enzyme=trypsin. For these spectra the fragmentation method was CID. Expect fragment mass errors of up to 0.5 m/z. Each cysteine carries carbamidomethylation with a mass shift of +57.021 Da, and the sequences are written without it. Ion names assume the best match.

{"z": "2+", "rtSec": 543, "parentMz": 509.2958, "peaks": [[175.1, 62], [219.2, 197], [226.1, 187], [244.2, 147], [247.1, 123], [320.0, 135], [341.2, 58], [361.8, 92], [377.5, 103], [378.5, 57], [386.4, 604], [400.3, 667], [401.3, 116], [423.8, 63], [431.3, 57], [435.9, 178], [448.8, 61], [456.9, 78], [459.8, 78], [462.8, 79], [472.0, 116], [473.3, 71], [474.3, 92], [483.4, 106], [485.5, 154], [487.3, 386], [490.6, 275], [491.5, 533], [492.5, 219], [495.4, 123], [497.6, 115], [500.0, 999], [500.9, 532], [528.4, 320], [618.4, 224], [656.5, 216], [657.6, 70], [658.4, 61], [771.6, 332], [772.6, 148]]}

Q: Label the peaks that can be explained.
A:
175.1 y(1) +R
400.3 y(3) +PQ
528.4 y(4) +K
656.5 y(5) +K
771.6 y(6) +D
386.4 y(6)²⁺
435.9 y(7)²⁺ +V
618.4 b(5)
473.3 b(4)-NH3
219.2 a(2)
500.0 parent-H2O²⁺
401.3 y(3) 13C
657.6 y(5) 13C
772.6 y(6) 13C

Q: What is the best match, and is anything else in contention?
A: FVDKKPQR
Posterior probability: 99%

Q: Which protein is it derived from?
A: CamS sex pheromone cAM373 (camS, A0A0H3KHJ9), residues 326 to 333.

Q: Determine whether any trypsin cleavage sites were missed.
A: Count: 1. Location: after K4.